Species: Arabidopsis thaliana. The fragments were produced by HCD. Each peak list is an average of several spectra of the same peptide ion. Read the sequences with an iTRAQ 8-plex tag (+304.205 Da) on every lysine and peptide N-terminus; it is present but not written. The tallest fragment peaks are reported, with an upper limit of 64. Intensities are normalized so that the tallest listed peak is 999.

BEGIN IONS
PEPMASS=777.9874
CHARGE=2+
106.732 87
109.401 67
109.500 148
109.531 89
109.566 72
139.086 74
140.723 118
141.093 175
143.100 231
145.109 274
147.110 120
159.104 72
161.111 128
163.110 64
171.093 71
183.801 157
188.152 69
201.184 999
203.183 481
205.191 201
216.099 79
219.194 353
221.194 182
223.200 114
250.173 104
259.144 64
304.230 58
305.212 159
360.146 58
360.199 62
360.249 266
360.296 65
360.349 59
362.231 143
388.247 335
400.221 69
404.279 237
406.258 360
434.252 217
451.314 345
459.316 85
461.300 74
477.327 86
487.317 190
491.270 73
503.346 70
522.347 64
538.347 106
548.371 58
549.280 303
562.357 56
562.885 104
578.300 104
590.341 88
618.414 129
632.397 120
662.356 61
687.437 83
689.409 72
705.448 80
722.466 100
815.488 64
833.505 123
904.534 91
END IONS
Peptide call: TVISQALSK [99%]
Molecular formula: C55[13C]14H123N17[15N]2O20
Share of listed intensity explained: 20%
Bond coverage: 7 of 8
Protein's organism: Arabidopsis thaliana
Residues whose order the peaks leave open: V2-I3
Labelled peaks: cleaved tag at 305.212 | b1 at 406.258 | y1 at 451.314 | a2 at 477.327 | b2-18 at 487.317 | y2 at 538.347 | b3 at 618.414 | b4-18 at 687.437 | b4 at 705.448 | y4 at 722.466 | b5-18 at 815.488 | b5 at 833.505 | b6 at 904.534